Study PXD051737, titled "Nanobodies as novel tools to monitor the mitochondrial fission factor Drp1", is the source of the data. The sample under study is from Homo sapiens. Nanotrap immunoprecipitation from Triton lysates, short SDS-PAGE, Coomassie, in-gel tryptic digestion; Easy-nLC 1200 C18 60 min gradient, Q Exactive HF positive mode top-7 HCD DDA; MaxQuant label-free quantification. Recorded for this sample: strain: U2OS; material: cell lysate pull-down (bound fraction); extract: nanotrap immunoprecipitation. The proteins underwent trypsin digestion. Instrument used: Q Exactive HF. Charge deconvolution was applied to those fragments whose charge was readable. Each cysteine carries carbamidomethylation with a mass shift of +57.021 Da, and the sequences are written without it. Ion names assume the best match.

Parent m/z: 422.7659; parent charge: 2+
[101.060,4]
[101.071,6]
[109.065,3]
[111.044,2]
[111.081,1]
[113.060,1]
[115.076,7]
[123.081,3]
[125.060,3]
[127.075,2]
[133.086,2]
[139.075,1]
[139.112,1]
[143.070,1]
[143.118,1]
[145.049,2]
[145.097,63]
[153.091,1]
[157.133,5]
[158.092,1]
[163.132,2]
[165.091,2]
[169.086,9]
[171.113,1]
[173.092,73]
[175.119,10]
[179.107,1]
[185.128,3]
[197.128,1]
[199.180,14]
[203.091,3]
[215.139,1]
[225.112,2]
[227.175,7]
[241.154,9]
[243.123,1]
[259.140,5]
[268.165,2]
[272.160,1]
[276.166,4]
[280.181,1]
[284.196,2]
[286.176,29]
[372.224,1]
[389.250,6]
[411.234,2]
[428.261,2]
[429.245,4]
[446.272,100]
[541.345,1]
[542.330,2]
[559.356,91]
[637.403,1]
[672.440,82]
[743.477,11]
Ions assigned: [(175.12, "y1"), (276.17, "y2"), (389.25, "y3"), (446.27, "y4"), (559.36, "y5"), (280.18, "y5++"), (672.44, "y6"), (743.48, "y7"), (173.09, "b2"), (286.18, "b3"), (158.09, "y1-NH3"), (259.14, "y2-NH3"), (372.22, "y3-NH3"), (428.26, "y4-H2O"), (429.25, "y4-NH3"), (541.35, "y5-H2O"), (542.33, "y5-NH3"), (268.17, "b3-H2O"), (145.10, "a2"), (143.12, "int(LG-CO)"), (157.13, "int(AL-CO)"), (171.11, "int(LG)"), (185.13, "int(AL)"), (197.13, "int(LT-H2O)"), (199.18, "int(LL-CO)"), (215.14, "int(LT)"), (227.18, "int(LL)"), (272.16, "int(GLT)"), (284.20, "int(LLG)")]
Potential peptides:
1. TALLGLTR (99%)
Modified residues: none; Elemental formula: C37H69N11O11; Calculated mass: 843.5178 Da; Cleavages seen: 7 of 7; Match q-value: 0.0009; Observed mass: 843.517 Da; Order taken from the database: none